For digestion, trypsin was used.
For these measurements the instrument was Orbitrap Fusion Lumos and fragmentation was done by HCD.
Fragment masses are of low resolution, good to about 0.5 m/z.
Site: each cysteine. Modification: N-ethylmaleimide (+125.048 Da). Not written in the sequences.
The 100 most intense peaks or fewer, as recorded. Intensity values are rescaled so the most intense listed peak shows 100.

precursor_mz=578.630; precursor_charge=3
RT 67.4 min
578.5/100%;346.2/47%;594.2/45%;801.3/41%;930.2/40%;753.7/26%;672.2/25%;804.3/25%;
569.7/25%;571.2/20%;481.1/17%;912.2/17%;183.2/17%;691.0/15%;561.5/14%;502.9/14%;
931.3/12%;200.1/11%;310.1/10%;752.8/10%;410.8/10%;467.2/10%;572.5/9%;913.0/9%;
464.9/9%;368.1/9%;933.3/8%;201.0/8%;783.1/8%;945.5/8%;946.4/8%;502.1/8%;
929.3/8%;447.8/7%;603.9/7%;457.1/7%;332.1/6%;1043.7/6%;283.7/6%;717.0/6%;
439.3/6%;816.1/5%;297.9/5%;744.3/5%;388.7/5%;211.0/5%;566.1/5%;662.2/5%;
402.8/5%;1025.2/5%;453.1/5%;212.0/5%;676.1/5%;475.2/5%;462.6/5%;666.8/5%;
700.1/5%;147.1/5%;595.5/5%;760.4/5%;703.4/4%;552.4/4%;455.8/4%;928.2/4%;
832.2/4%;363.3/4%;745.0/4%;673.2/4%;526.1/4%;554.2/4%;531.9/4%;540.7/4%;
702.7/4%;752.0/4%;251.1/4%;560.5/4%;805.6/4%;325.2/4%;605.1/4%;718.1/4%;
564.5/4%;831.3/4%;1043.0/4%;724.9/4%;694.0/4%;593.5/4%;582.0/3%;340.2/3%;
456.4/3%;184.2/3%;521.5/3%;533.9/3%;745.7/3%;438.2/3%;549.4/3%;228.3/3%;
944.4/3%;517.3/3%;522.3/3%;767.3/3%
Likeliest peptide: TEHILPLEETNFYK
Confidence: 0.99
Other possibilities: none in contention
Modified residues: none
Monoisotopic mass: 1732.8672 Da
Backbone bonds with an ion: 12 of 13
Fragment ions: 147.1 [y1], 310.1 [y2], 340.2 [a3], 346.2 [b6++], 368.1 [b3], 402.8 [b7++], 453.1 [a4], 457.1 [y3], 467.2 [b8++], 481.1 [b4], 531.9 [b9++], 554.2 [y4-NH3], 571.2 [y4], 572.5 [parent-H2O+++], 594.2 [b5], 672.2 [y5], 752.8 [y12++], 801.3 [y6], 804.3 [b7], 930.2 [y7], 931.3 [y7 iso1], 933.3 [b8]